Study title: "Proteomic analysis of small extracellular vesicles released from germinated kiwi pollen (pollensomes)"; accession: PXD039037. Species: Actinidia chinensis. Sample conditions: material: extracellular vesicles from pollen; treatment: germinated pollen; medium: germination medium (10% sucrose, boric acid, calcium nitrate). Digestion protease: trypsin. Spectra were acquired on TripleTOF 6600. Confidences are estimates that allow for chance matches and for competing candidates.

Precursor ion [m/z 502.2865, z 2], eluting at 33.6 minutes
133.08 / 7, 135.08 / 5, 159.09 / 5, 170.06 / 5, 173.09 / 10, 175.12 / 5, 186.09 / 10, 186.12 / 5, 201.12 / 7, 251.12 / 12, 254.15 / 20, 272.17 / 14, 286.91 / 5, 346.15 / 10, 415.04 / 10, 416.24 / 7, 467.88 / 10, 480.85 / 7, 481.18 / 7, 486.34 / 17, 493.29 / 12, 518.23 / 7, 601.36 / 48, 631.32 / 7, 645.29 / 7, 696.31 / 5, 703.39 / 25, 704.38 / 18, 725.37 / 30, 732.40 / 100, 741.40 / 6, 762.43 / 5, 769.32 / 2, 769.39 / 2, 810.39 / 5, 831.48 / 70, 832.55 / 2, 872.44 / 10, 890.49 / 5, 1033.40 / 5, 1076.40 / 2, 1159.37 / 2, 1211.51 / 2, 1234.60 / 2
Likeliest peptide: ATVMDLVVR [99%]
Mods: none
Molecular formula: C43H78N12O13S
Theoretical neutral mass: 1002.5532 Da
Error: +5.2 ppm
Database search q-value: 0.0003
Source protein: Branched-chain-amino-acid aminotransferase-like protein (CEY00_Acc07839, A0A2R6RDA6)
Protein positions: 519-527
Stretches of unproven order: A1-T2
Annotated peaks: 173.09 (b2); 175.12 (y1); 254.15 (b3-H2O); 416.24 (y7^2+); 486.34 (y4); 518.23 (b5); 601.36 (y5); 631.32 (b6); 732.40 (y6); 831.48 (y7)